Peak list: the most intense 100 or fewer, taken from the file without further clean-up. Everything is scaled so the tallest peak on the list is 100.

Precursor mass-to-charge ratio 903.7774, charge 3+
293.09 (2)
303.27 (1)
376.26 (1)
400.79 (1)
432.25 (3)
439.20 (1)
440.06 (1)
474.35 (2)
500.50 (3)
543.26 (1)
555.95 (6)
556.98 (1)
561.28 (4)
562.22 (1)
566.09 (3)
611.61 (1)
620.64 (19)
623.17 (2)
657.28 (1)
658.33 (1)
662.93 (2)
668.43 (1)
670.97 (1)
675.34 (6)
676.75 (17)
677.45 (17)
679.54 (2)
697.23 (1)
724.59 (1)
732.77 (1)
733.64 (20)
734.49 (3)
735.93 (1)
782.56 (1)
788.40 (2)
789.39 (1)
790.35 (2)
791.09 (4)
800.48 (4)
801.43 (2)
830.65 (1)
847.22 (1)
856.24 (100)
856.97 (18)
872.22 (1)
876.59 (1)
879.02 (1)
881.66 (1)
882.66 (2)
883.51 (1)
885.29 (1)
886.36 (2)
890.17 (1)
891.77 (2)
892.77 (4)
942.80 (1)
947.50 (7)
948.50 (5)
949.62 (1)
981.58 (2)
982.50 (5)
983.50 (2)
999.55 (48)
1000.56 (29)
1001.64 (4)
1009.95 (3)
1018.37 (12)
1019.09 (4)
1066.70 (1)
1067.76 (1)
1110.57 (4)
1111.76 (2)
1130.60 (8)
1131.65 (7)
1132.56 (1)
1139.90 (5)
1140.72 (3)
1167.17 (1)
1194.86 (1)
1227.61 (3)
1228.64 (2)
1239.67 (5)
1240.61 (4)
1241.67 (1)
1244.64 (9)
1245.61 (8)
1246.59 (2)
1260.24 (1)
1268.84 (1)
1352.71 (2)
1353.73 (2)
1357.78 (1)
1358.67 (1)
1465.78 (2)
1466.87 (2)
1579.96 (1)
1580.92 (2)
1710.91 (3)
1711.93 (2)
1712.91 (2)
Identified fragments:
432.25 → y3
561.28 → y4
675.34 → y5
788.40 → y6
999.55 → y8
500.50 → y8^2
1130.60 → y9
1244.64 → y10
679.54 → y11^2
947.50 → b6
1110.57 → b7
1239.67 → b8
620.64 → b8^2
1352.71 → b9
676.75 → b9^2
1465.78 → b10
733.64 → b10^2
1710.91 → b12
856.24 → b12^2
1018.37 → b15^2
981.58 → y8-H2O
1227.61 → y10-NH3
562.22 → y4 M+1
789.39 → y6 M+1
948.50 → b6 M+1
1000.56 → y8 M+1
1111.76 → b7 M+1
1131.65 → y9 M+1
1228.64 → y10-NH3 M+1
1240.61 → b8 M+1
1245.61 → y10 M+1
1353.73 → b9 M+1
1466.87 → b10 M+1
1711.93 → b12 M+1
Peptide: (tmt)-EQQNAFYEILNMPNLNEEQR
Probability: 0.99
Intensity explained: 70%
Cleavages seen: 11 of 19
Source protein: Immunoglobulin G-binding protein A (spa, P38507)
Taxon: Staphylococcus aureus
Neutral mass: 2708.310 Da
Residues whose order the peaks leave open: E1-F6, P13-N14, E18-R20

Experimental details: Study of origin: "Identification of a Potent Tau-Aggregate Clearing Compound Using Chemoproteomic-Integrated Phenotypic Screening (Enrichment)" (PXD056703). Biological source: Homo sapiens. Sample details: strain: SH-SY5Y; material: cell lysate; extract: streptavidin enrichment of probe-labelled proteins. The enzyme used for digestion was trypsin. MS2 spectra: CID, acquired on Orbitrap Fusion Lumos. Low-resolution MS/MS; allow 0.5 m/z on fragment masses.